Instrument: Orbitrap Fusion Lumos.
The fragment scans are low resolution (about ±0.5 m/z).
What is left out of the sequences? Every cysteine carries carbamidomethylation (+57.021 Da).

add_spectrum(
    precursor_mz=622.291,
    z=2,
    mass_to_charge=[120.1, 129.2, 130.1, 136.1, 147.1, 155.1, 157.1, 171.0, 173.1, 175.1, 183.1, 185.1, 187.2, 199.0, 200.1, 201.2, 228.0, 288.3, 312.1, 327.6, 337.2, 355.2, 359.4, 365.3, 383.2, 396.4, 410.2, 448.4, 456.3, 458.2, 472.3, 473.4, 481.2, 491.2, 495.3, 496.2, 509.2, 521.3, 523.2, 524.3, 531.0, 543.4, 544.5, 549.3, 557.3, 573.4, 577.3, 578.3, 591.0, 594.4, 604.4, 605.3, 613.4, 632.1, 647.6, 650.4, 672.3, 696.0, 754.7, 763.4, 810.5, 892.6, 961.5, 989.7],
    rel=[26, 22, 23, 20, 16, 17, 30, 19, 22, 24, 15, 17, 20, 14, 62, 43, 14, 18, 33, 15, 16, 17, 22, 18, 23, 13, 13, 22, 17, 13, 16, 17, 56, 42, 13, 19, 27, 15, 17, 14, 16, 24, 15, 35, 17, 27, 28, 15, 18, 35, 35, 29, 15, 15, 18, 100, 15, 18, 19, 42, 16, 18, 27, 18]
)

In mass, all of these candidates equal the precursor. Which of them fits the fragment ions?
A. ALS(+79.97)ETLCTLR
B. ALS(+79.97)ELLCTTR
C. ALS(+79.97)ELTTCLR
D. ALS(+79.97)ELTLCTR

C = ALS(+79.97)ELTTCLR. Ion types: b and y; matched: 7 for A, 7 for B, 10 for C and 8 for D.

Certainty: high
Peak annotations: 175.1 = y1 | 288.3 = y2 | 448.4 = y3 | 549.3 = y4 | 650.4 = y5 | 763.4 = y6 | 892.6 = y7 | 185.1 = b2 | 481.2 = b4 | 594.4 = b5 | 961.5 = y8-H3PO4 | 383.2 = b4-H3PO4 | 496.2 = b5-H3PO4 | 157.1 = a2 or y1-H2O | 573.4 = p-H3PO4(2+) | 613.4 = p-H2O(2+)